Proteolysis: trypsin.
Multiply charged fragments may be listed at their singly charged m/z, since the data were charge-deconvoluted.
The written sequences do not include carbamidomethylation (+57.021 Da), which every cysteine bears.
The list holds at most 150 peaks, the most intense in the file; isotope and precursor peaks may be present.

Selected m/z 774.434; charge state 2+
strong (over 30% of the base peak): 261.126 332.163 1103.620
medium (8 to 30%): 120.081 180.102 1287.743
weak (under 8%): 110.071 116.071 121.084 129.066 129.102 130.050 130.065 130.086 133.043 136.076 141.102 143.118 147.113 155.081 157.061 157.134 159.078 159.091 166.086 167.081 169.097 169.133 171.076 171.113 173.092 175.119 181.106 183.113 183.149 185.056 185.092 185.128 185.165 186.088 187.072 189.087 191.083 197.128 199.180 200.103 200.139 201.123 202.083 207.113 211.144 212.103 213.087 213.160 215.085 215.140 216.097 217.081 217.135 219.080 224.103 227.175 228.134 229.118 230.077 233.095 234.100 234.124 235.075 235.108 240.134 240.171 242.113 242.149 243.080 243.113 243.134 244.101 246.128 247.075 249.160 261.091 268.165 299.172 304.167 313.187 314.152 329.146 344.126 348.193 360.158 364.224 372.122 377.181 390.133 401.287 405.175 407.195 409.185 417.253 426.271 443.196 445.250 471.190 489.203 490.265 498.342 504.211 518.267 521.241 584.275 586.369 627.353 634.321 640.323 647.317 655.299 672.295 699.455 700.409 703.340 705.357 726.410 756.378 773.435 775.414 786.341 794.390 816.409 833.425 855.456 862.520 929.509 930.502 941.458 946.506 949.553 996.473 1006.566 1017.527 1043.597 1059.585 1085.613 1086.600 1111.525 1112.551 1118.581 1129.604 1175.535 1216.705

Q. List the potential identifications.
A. LM(ox)ALPGSYIGQLLR (confidence 99%)

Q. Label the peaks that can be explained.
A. 136.076 imm Y, 143.118 internal IG-CO, 155.081 internal PG, 157.134 internal AL-CO, 171.113 internal IG, 175.119 y1, 183.149 internal LP-CO, 185.128 internal AL, 186.088 internal GQ, 191.083 internal M(ox)A-CO, 197.128 b2-CH4SO, 199.180 internal LL-CO, 211.144 internal LP, 219.080 internal M(ox)A, 224.103 internal PGS-H2O, 227.175 internal LL, 242.113 internal PGS, 242.149 internal QL, 243.113 b2-H2O, 261.126 b2, 268.165 b3-CH4SO, 299.172 internal IGQ, 304.167 a3, 314.152 b3-H2O, 332.163 b3, 401.287 y3, 405.175 internal PGSY, 417.253 a4, 445.250 b4, 586.369 y5, 699.455 y6, 862.520 y7, 949.553 y8, 1006.566 y9, 1085.613 y10-H2O, 1086.600 y10-NH3, 1103.620 y10, 1216.705 y11, 1287.743 y12